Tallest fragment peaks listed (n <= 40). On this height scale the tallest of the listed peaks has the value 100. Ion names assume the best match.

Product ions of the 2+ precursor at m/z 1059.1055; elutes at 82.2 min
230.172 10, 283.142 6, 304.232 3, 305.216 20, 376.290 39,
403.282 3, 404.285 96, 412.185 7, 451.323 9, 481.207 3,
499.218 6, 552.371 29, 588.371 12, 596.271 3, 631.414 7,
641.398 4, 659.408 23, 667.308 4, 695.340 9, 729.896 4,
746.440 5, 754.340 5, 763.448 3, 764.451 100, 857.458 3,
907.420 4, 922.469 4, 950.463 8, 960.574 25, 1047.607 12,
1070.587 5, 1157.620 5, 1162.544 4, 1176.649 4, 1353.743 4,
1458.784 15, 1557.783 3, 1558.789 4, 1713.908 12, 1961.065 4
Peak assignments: 764.451 [y4], 404.285 [b1], 376.290 [a1], 552.371 [y2], 960.574 [y6], 659.408 [b4], 305.216 [intact tag], 1458.784 [y11], 588.371 [b3], 1047.607 [y7], 1713.908 [y14], 451.323 [y1], 412.185 [internal PGQE], 631.414 [a4], 499.218 [internal PGQES], 283.142 [internal PGQ], 1157.620 [b9], 746.440 [y4-H2O], 1070.587 [b8], 1353.743 [b11], 1176.649 [y8], 641.398 [b4-H2O], 729.896 [y11++], 857.458 [y14++], 596.271 [internal PGQESP]
Putative IDs:
#1 (+304.21)-VPSAPGQESPVPDTK(+304.21) 90%
Mods: a TMTpro tag on the N-terminus and a TMTpro tag on K15
Calculated mass: 2116.1661 Da
Protein match: Microtubule-associated protein 1A (Map1a, Q9QYR6)
Measured neutral mass: 2116.196 Da

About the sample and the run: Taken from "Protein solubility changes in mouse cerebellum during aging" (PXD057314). In terms of species, the sample is from Mus musculus. Conditions of this sample: run type: fraction series; material: cerebellum; fraction: 64. Cleaved with trypsin. Instrument: Orbitrap Exploris 480, HCD.